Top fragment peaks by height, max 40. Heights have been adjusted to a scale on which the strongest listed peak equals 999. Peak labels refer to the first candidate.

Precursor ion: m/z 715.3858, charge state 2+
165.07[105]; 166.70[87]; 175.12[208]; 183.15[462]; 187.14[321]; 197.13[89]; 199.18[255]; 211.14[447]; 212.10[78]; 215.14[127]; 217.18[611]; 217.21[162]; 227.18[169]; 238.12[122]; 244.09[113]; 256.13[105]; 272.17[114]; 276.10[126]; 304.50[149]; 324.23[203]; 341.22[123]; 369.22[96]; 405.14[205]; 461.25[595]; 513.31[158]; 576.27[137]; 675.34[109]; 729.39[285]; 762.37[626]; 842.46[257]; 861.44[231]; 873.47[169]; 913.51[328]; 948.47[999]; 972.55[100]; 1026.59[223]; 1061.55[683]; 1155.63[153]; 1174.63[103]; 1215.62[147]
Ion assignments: y1 +R (175.12), y4 +GTQ (461.25), y5 +D (576.27), y6 +V (675.34), y7 +S (762.37), y8 +V (861.44), y9 +S (948.47), y10 +L (1061.55), y11 +L (1174.63), b3 +ASP (256.13), b4 +L (369.22), b3-H2O (238.12), a4 (341.22), internal PL-CO (183.15), internal LL-CO (199.18), internal PL (211.14), internal LL (227.18), internal PLL (324.23)
Candidates, best first:
  ASPLLSVSVDGTQR, 99%
Mass error: -0.1 ppm | Intensity explained: 58% | Protein match: Propionyl-CoA carboxylase alpha chain, mitochondrial (PCCA, P05165) | Position in protein: 599-612 | Organism: Homo sapiens | Observed mass: 1428.757 Da | Residues the ladder does not order: A1-P3, G11-Q13

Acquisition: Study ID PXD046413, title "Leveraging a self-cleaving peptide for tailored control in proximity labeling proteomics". The sample under study is from Homo sapiens. Conditions of this sample: material: cells; extract: streptavidin pull-down of biotinylated proteins. Digest: trypsin. Tandem mass spectra were obtained on Q Exactive HF. Peaks come from MaxQuant's processed lists, in which most multiply charged fragments are given as 1+.